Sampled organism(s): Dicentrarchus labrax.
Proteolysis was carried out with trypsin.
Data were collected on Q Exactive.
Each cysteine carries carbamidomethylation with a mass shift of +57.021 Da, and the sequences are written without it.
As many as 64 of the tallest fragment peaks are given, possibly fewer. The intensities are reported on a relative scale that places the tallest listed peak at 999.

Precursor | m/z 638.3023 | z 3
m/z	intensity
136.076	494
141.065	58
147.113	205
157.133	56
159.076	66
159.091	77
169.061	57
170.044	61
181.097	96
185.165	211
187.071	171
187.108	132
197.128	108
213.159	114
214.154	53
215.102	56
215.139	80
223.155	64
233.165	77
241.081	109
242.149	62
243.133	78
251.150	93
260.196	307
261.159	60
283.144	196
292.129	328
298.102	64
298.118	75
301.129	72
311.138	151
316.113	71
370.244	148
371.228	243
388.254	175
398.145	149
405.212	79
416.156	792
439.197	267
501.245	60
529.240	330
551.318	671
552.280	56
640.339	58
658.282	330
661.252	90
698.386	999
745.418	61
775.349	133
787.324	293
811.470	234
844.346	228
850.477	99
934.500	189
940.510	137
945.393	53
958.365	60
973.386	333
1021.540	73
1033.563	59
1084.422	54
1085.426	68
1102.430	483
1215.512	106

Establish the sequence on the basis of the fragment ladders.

The precursor's neutral mass is 1911.885 Da, given m/z 638.3023 and charge 3+.

From a start of water plus a proton (19.018), the y ions read from the C-terminal end:
y1 147.113: +128.095 = K
y2 260.196: +113.083 = L/I
y3 388.254: +128.058 = Q
y4 551.318: +163.064 = Y
y5 698.386: +147.068 = F
y6 811.470: +113.084 = L/I
y7 940.510: +129.040 = E
Spacing between the final y ion and MH+: 972.38 = a gap, left open

Start at 1.007 (a proton) and follow the b series from the N-terminus:
b 416.156: +415.149 = a gap, left open
b 529.240: +113.084 = L/I
b 658.282: +129.042 = E
b 787.324: +129.042 = E
b 844.346: +57.022 = G
b 973.386: +129.040 = E
b 1102.430: +129.044 = E
b 1215.512: +113.082 = L/I

Reading, N- to C-terminus: [415.149]LEEGEELFYQLK (unresolved stretches are given as masses). L stands for leucine or isoleucine, which have the same mass.

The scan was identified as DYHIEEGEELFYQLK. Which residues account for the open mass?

Gap 415.149 -> DYH (415.149)
The whole peptide comes to 1911.889 Da, against 1911.885 measured.

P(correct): 0.99
Identified fragments:
Imm-Y: 136.08
y1: 147.11
int. EG-CO: 159.08
int. EG-H2O: 169.06
int. EG: 187.07
int. QL-CO: 214.15
int. IE-CO: 215.14
int. HI-CO: 223.16
int. LF-CO: 233.17
int. QL: 242.15
int. IE: 243.13
int. HI: 251.15
y2: 260.20
int. LF: 261.16
int. FY-CO: 283.14
int. YQ: 292.13
int. EEG-H2O: 298.10
int. YH: 301.13
int. FY: 311.14
int. EEG: 316.11
y3-H2O: 370.24
y3-NH3: 371.23
y3: 388.25
b3-H2O: 398.15
int. YQL: 405.21
b3: 416.16
int. FYQ: 439.20
a4: 501.25
b4: 529.24
y4: 551.32
int. LFYQ: 552.28
b5: 658.28
y5: 698.39
b6: 787.32
y6: 811.47
b7: 844.35
y7: 940.51
a8: 945.39
b8: 973.39
b9-H2O: 1084.42
b9-H2O iso1: 1085.43
b9: 1102.43
b10: 1215.51